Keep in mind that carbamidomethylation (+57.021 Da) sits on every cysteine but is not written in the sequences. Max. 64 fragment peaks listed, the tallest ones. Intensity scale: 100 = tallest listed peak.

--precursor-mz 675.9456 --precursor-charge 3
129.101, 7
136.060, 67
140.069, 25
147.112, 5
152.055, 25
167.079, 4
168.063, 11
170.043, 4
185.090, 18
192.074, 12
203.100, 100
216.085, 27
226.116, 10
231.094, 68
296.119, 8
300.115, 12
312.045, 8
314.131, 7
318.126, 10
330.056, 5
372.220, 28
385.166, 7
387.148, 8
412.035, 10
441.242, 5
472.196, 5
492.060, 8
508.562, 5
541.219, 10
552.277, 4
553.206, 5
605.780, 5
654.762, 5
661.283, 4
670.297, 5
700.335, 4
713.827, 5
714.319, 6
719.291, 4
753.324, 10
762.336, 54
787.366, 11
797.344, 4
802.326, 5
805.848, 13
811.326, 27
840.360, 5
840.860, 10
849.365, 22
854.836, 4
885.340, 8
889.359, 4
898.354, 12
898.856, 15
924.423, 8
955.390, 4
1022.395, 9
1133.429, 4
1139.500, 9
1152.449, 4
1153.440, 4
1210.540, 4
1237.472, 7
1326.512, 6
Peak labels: y_1 +K (147.112), y_3 +PQ (372.220), y_7 (885.340), y_8 +H (1022.395), y_10 +SQ (1237.472), y_11^2+ +A (654.762), y_12^2+ +E (719.291), y_14^2+ +PS (811.326), y_15^2+ +S (854.836), y_16^2+ +S (898.354), b_2 +TE (231.094), b_3 +S (318.126), y_1-H2O (129.101), y_4-H3PO4 (441.242), y_6-H3PO4 (700.335), y_7-H3PO4 (787.366), y_8-H3PO4 (924.423), y_9-NH3 (1133.429), y_10-H3PO4 (1139.500), y_11-H3PO4 (1210.540), y_11-H3PO4^2+ (605.780), y_12-H3PO4^2+ (670.297), y_13-H3PO4^2+ (713.827), y_14-H3PO4^2+ (762.336), y_14-H2O^2+ (802.326), y_15-H3PO4^2+ (805.848), y_16-H3PO4^2+ (849.365), y_16-H2O^2+ (889.359), b_3-H2O (300.115), b_4-H2O (387.148), a_2 (203.100), int SP-H2O (167.079), int SP (185.090), int PQ (226.116), int PSE-H2O (296.119), int PSE (314.131), int PSEA (385.166), int PSEAS (472.196), y_13-H3PO4^2+ M+1 (714.319), y_16^2+ M+1 (898.856)
Call: TESSPSEASQHSMQS(+79.97)PQK
Estimated confidence: 99%
Modifications: phosphorylation on S15
Formula: C77H125N24O36PS
Matched intensity: 67%
Bond coverage: 10 of 17
From protein: Sex comb on midleg-like protein 2 (SCML2, Q9UQR0)
Organism: Homo sapiens
Stretches of unproven order: T1-E2, P5-S6, S9-Q10, S12-S15, P16-Q17

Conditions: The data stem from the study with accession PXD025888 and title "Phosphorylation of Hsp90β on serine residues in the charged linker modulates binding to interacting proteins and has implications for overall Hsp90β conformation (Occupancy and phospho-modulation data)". The sample analysed here came from Homo sapiens. Measurements were performed with Orbitrap Fusion as the instrument.